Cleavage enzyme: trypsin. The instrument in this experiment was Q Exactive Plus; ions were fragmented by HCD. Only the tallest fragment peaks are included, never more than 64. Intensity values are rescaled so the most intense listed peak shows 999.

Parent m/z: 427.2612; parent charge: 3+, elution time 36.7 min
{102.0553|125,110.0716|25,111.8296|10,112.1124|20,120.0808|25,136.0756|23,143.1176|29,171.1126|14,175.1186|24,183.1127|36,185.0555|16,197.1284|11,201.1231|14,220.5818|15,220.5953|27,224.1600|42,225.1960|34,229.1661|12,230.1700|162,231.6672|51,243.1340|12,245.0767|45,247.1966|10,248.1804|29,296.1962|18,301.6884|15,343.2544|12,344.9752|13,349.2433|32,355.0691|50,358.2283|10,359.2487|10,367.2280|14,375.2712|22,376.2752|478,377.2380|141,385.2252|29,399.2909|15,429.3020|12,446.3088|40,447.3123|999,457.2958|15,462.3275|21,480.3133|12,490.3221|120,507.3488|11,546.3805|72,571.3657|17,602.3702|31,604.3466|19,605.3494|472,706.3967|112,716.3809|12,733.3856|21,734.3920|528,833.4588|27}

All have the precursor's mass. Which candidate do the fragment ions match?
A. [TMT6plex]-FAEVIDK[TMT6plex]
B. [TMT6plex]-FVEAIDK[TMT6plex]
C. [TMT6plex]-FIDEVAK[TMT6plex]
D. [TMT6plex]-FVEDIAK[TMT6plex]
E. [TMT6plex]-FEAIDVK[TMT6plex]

(C)

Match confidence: high
Marked peaks: 102.0553 = E immonium; 120.0808 = F immonium; 143.1176 = internal-VA-CO; 171.1126 = internal-VA; 224.1600 = y2²⁺; 230.1700 = cleaved tag; 245.0767 = internal-DE; 349.2433 = a1; 359.2487 = y1-NH3; 376.2752 = y1; 377.2380 = b1; 429.3020 = y2-H2O; 447.3123 = y2; 462.3275 = a2; 490.3221 = b2; 546.3805 = y3; 605.3494 = b3; 706.3967 = a4; 716.3809 = b4-H2O; 734.3920 = b4; 833.4588 = b5